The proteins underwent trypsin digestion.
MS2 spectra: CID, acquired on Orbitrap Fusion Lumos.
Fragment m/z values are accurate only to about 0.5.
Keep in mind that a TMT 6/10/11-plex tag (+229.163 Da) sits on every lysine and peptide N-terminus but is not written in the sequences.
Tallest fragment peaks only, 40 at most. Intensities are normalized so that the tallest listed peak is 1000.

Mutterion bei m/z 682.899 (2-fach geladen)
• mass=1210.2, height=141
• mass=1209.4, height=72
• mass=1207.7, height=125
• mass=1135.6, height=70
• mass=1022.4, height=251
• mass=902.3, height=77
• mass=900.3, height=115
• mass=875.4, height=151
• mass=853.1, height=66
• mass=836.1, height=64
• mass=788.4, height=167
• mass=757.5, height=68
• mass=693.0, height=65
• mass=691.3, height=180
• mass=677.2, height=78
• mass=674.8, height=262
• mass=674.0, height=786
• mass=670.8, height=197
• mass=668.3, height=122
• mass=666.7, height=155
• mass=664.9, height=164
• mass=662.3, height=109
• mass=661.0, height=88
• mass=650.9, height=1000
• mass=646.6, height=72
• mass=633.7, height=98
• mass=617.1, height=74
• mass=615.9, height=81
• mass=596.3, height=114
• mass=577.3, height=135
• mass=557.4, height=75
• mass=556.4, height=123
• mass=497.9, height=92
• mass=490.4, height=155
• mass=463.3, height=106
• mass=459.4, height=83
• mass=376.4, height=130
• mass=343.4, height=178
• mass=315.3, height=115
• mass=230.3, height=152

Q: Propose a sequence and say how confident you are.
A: LFSNPNSK
How sure: almost certain, 99%
Also possible: none close

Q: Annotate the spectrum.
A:
- y1, 376.4
- y2, 463.3
- y6, 875.4
- y7, 1022.4
- b1, 343.4
- b2, 490.4
- b4, 691.3
- b6, 902.3
- a1, 315.3
- y3 or b3, 577.3
- y5 or b5, 788.4
- prec-18(2+), 674.0

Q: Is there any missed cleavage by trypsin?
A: Missed sites: 0.